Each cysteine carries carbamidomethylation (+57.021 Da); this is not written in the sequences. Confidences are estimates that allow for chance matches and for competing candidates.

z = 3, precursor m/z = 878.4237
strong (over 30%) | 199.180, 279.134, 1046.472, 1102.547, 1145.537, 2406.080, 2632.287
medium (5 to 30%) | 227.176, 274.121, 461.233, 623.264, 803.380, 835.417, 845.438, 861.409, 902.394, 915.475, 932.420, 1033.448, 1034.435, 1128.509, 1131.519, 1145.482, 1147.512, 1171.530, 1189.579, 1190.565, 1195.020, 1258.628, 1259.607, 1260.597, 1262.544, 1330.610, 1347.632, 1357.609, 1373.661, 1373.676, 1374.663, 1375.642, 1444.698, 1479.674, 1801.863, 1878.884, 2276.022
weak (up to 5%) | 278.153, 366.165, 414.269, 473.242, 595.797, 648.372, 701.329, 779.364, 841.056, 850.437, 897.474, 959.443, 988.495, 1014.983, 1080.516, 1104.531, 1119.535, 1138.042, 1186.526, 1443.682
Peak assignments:
- y4, 461.233
- y7, 803.380
- y8, 932.420
- y9, 1046.472
- y10, 1145.537
- y11, 1258.628
- b6, 701.329
- b9, 988.495
- b11, 1262.544
- b12, 1375.642
- y10-NH3, 1128.509
- y18-NH3++, 1014.983
- b11-NH3++, 623.264
- b12-H2O, 1357.609
- a12, 1347.632
Assignment: CPSDKLSLSNCLIVNENDLNAEK, high
Elemental formula: C108H181N31O41S2; Theoretical neutral mass: 2632.2473 Da; Precursor mass error: +0.8 ppm; Explained intensity: 25%; Bond coverage: 9 of 22; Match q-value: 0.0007; Taxon: Nematostella vectensis; Stretches of unproven order: C1-L6, S7-S9, N10-C11, N17-L19, N20-K23

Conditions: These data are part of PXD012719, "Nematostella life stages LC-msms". The origin of the sample is Nematostella vectensis. Enzyme used for proteolysis: trypsin. What were the spectra measured on? Q Exactive. Fragment peaks have been charge-reduced to 1+ wherever their charge could be determined.